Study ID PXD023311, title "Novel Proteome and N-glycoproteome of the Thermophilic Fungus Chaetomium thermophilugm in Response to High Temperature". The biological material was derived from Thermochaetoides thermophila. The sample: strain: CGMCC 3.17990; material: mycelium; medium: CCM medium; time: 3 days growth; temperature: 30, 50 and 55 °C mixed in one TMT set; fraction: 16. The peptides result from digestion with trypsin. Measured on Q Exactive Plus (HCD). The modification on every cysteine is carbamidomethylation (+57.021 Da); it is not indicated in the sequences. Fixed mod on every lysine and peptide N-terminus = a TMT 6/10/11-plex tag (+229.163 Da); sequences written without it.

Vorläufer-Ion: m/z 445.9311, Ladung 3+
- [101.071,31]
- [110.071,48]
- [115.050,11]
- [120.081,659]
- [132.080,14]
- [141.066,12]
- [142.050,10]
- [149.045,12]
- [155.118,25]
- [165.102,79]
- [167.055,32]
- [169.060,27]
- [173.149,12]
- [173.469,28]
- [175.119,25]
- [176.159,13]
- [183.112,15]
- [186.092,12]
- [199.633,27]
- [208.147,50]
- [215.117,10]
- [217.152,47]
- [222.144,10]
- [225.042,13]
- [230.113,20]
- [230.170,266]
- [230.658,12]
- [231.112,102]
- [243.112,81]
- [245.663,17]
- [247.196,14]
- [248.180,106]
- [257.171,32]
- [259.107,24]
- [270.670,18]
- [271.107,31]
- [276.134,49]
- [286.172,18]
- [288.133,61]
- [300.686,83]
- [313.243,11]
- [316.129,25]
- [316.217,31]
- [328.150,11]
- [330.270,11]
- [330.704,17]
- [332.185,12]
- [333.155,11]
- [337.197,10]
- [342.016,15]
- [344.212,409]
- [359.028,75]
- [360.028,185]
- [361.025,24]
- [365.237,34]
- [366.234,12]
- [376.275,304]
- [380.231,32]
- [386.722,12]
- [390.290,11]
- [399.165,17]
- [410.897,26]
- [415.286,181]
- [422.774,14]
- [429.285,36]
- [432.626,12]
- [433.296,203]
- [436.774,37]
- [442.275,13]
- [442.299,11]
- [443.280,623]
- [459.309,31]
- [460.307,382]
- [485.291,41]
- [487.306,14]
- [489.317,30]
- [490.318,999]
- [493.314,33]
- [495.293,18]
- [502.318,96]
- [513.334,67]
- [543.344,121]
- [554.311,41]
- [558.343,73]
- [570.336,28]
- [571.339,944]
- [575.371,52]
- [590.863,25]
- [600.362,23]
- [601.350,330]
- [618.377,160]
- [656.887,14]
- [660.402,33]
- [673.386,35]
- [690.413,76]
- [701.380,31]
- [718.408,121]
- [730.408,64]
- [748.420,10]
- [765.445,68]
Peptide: NVQFQGGK
How sure: 99%
Modified residues: only the fixed ones; Chemical formula: C54[13C]8H100N14[15N]2O16; Monoisotopic mass: 1334.7712 Da; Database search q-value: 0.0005; Taxon: Chaetomium thermophilum; Residues the ladder does not order: none
Peak labels: 101.071 (Q immonium); 115.050 (int(GG)); 120.081 (F immonium); 217.152 (y2++); 230.170 (whole tag); 245.663 (y3++); 276.134 (int(QF)); 316.217 (a1); 333.155 (int(FQG)); 344.212 (b1); 376.275 (y1); 415.286 (a2); 433.296 (y2); 443.280 (b2); 490.318 (y3); 543.344 (a3); 554.311 (b3-NH3); 571.339 (b3); 600.362 (y4-H2O); 601.350 (y4-NH3); 618.377 (y4); 690.413 (a4); 701.380 (b4-NH3); 718.408 (b4); 748.420 (y5-NH3); 765.445 (y5)